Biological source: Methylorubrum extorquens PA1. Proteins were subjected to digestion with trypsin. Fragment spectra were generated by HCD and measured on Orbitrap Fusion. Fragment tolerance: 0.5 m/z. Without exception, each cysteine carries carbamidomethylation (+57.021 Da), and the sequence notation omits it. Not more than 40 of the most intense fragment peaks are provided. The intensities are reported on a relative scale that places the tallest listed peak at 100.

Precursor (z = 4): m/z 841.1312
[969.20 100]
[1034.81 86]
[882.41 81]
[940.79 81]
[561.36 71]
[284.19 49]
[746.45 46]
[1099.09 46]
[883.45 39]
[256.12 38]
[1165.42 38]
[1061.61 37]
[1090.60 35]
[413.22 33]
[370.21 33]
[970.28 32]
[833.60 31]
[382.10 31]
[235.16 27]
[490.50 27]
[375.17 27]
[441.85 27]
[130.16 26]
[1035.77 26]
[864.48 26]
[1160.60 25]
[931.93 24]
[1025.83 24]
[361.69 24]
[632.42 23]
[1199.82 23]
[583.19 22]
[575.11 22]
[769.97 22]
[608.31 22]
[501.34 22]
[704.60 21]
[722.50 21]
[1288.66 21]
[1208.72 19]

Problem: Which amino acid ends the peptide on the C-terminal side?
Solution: Arginine (R).

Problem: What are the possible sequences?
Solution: HPFPENCPWEMGPEDHLQVDLSNAADTVR (99%)

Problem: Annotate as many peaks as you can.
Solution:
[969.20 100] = y(18) 2+
[1034.81 86] = y(19) 2+
[882.41 81] = b(7)
[940.79 81] = y(17) 2+
[561.36 71] = y(5)
[284.19 49] = none
[746.45 46] = y(7)
[1099.09 46] = y(20) 2+
[883.45 39] = b(7) M+1
[256.12 38] = y(2)-H2O
[1165.42 38] = b(9)
[1061.61 37] = y(10)
[1090.60 35] = none
[413.22 33] = none
[370.21 33] = none
[970.28 32] = none
[833.60 31] = y(8)
[382.10 31] = b(3)
[235.16 27] = b(2)
[490.50 27] = y(4) or b(8) 2+
[375.17 27] = y(3)
[441.85 27] = b(7) 2+
[130.16 26] = none
[1035.77 26] = none
[864.48 26] = b(7)-H2O
[1160.60 25] = y(11)
[931.93 24] = y(17)-H2O 2+ or y(17)-NH3 2+
[1025.83 24] = y(19)-H2O 2+
[361.69 24] = b(6) 2+
[632.42 23] = y(6)
[1199.82 23] = b(20)-H2O 2+
[583.19 22] = b(9) 2+
[575.11 22] = none
[769.97 22] = y(14) 2+
[608.31 22] = b(5)
[501.34 22] = none
[704.60 21] = none
[722.50 21] = b(6)
[1288.66 21] = y(12)
[1208.72 19] = b(20) 2+

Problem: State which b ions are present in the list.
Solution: b2, b3, b5, b6, b7, b9 and b20.